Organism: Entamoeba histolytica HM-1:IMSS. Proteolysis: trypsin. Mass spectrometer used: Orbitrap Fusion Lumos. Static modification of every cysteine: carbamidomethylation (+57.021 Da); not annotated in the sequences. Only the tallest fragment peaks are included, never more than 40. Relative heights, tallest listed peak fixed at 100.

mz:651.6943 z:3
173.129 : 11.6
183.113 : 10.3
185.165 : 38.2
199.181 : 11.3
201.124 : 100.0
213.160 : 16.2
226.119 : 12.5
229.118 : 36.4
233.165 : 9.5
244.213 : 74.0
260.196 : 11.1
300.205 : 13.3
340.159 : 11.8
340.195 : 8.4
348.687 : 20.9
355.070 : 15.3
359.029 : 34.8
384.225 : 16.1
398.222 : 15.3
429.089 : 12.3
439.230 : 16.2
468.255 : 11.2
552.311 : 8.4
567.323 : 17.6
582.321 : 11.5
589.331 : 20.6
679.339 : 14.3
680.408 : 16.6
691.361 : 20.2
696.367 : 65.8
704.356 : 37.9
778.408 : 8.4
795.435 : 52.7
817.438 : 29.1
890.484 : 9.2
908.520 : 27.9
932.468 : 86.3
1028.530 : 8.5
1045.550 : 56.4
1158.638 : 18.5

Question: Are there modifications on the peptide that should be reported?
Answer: Nope.

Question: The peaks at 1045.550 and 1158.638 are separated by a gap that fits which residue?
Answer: The separation is 113.088, consistent with leucine or isoleucine (L/I) at residue mass 113.084.

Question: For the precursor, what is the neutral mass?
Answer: 1952.061 Da = 3 × (m/z − 1.00728).

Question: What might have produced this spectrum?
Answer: {"DIKPQNVLIDLDNNTLK": 0.99}

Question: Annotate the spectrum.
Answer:
185.17 → VL-CO internal
201.12 → a2
213.16 → VL internal
226.12 → PQ internal
229.12 → b2
260.20 → y2
340.16 → PQN internal
348.69 → b6++
398.22 → b7++
439.23 → PQNV internal
468.26 → KPQN internal
552.31 → PQNVL internal
582.32 → b5
589.33 → y5
679.34 → b6-NH3
696.37 → b6
704.36 → y6
778.41 → b7-NH3
795.44 → b7
817.44 → y7
908.52 → b8
932.47 → y8
1028.53 → y9-NH3
1045.55 → y9
1158.64 → y10

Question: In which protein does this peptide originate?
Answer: Protein kinase domain containing protein (EHI_074780, C4M9F2), residues 150 to 166.